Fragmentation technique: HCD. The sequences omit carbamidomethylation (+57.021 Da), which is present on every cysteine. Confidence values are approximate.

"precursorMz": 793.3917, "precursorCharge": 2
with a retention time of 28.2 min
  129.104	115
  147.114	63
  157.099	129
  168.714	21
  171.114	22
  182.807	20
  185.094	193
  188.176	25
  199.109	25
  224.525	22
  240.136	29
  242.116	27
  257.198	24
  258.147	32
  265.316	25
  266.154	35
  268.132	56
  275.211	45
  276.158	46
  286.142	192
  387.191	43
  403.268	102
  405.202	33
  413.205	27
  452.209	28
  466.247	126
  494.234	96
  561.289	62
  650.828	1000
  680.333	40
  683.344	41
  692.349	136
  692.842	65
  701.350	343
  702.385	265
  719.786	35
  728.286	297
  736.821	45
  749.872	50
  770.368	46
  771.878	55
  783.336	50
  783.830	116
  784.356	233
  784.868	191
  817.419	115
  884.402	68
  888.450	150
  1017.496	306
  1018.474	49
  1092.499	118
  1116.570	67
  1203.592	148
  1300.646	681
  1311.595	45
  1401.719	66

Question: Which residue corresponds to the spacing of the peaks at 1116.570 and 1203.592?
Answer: It works out to 87.022, which fits serine (S) (residue mass 87.032).

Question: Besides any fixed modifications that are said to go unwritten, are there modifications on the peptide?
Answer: No, none to report.

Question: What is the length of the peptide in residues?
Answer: Residue count: 15.

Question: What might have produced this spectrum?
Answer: SPTPSVEADSPDQKK
Est. probability: 0.99

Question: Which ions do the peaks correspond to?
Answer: y1 +K (147.114); y2 +K (275.211); y3 +Q (403.268); y6 +SPD (702.385); y7 +D (817.419); y8 +A (888.450); y9 +E (1017.496); y10 +V (1116.570); y11 +S (1203.592); y12 +P (1300.646); y12^2 (650.828); y13^2 +T (701.350); y14^2 +P (749.872); b2 +SP (185.094); b3 +T (286.142); b9 (884.402); b13 (1311.595); y1-18 (129.104); y2-18 (257.198); y13-18^2 (692.349); y13-17^2 (692.842); b3-18 (268.132); b7-18 (680.333); a2 (157.099); a3 (258.147); internal-PT-28 (171.114); internal-PT (199.109); internal-SVEA (387.191); internal-PSVE (413.205)

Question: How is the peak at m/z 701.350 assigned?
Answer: m/z 701.350, ion y13^2, the last 13 residues (TPSVEADSPDQKK), charge 2+.

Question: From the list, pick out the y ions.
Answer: y1, y2, y3, y6, y7, y8, y9, y10, y11, y12, y13 and y14.